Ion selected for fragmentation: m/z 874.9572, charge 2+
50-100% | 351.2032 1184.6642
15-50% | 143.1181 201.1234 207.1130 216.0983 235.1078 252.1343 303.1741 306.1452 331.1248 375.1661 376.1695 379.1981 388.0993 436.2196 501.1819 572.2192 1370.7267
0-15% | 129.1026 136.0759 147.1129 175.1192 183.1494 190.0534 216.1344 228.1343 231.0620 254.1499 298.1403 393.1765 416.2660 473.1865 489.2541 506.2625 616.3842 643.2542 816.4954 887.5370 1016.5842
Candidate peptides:
#1 (pyro)-QPAVGEPAEATVTVLAGR (confidence 0.99)
Elemental formula: C76H125N21O26; Precursor error: -6.1 ppm; Observed mass: 1747.900 Da; Order not shown by the fragments: Q1-V4, P7-A8, T11-V12, T13-V14, A16-G17
Matched peaks:
175.1192,y1
228.1343,int AVG
252.1343,a3
298.1403,int EPA
303.1741,y3
351.2032,a4
379.1981,b4
416.2660,y4
436.2196,b5
616.3842,y6
816.4954,y8
887.5370,y9
1016.5842,y10
1184.6642,y12
1370.7267,y14

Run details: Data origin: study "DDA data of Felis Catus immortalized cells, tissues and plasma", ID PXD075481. The sample was taken from Felis catus. The sample: material: brain tissue; health: healthy. Proteins were subjected to digestion with trypsin. How were the spectra acquired? On Q Exactive HF, using HCD.